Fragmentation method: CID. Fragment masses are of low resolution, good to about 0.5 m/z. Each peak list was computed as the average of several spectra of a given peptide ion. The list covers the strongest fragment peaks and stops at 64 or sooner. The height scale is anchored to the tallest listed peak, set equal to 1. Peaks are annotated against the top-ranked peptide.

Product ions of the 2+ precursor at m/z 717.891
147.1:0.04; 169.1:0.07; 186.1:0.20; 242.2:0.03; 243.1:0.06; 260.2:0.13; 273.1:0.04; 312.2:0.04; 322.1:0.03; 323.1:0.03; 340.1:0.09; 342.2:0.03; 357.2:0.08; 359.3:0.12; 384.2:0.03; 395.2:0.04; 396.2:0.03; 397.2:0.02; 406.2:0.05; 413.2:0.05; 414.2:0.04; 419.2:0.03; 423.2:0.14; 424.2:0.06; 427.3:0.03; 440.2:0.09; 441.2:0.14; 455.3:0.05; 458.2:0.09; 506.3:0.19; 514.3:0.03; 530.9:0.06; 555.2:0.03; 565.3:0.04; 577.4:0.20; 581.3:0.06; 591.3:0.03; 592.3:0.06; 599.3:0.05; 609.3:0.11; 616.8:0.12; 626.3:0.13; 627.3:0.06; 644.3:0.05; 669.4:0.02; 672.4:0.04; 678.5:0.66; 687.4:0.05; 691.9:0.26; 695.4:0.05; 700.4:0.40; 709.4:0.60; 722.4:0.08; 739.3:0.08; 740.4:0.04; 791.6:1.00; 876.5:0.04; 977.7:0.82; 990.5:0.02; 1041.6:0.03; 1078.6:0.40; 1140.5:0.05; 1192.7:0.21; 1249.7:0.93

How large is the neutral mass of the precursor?
Taking the proton mass 1.00728 off the m/z and then multiplying by 2 gives 1433.767 Da.

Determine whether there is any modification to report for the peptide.
Negative.

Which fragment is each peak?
[(147.1, "y1"), (169.1, "b2-NH3"), (186.1, "b2"), (242.2, "y2-H2O"), (243.1, "b3"), (260.2, "y2"), (340.1, "b4-NH3"), (342.2, "y3-NH3"), (357.2, "b4"), (359.3, "y3"), (440.2, "b5-H2O"), (441.2, "b5-NH3"), (458.2, "b5"), (506.3, "y4"), (577.4, "y5"), (616.8, "y11-H2O^2 or y11-NH3^2"), (626.3, "b6-H2O"), (644.3, "b6"), (678.5, "y6"), (739.3, "b7-H2O"), (791.6, "y7"), (977.7, "y8"), (1078.6, "y9"), (1192.7, "y10"), (1249.7, "y11")]

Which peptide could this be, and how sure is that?
GQGNTWLTAFVLK
How sure: 99%
Next best: none

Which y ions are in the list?
y1, y2, y3, y4, y5, y6, y7, y8, y9, y10 and y11.

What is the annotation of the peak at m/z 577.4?
The peak at m/z 577.4 comes from y5, that is, the last 5 residues (AFVLK), charge 1+.

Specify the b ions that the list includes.
b2, b3, b4, b5 and b6.